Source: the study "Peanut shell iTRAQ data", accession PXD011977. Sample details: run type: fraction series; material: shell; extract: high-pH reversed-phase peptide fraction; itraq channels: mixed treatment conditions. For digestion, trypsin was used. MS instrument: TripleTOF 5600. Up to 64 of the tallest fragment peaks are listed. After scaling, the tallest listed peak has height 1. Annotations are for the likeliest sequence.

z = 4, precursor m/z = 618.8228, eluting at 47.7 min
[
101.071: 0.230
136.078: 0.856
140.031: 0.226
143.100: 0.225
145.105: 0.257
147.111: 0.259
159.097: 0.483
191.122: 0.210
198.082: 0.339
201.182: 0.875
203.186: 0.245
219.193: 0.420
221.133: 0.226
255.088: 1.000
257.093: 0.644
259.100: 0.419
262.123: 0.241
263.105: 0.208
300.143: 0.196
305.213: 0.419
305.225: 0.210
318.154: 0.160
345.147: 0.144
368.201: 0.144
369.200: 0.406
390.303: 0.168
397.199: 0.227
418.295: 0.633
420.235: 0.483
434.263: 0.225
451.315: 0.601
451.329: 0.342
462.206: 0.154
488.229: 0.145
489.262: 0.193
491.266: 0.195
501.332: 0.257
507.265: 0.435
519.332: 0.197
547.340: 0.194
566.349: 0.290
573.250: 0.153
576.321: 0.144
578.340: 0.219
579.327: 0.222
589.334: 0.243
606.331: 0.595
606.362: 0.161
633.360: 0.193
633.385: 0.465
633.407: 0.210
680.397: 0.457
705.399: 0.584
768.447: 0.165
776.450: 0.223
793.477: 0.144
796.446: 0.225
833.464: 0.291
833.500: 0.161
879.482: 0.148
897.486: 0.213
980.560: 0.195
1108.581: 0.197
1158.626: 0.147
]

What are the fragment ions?
101.071 is immonium Q, 136.078 is immonium Y, 305.213 is whole tag, 390.303 is a1, 418.295 is b1, 451.315 is y1, 501.332 is b2-H2O, 566.349 is y2, 633.385 is b3, 680.397 is y3, 776.450 is y4-NH3, 793.477 is y4, 796.446 is b4, 879.482 is b5-H2O, 897.486 is b5, 1158.626 is b7

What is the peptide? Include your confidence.
[iTRAQ8plex]-LTNYTFNFDQMLNDK[iTRAQ8plex]
Confidence: very strong

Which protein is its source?
arginine--tRNA ligase (Ahy_B07g087421, A0A444YC37), residues 511 to 525.

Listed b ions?
b1, b3, b4, b5 and b7.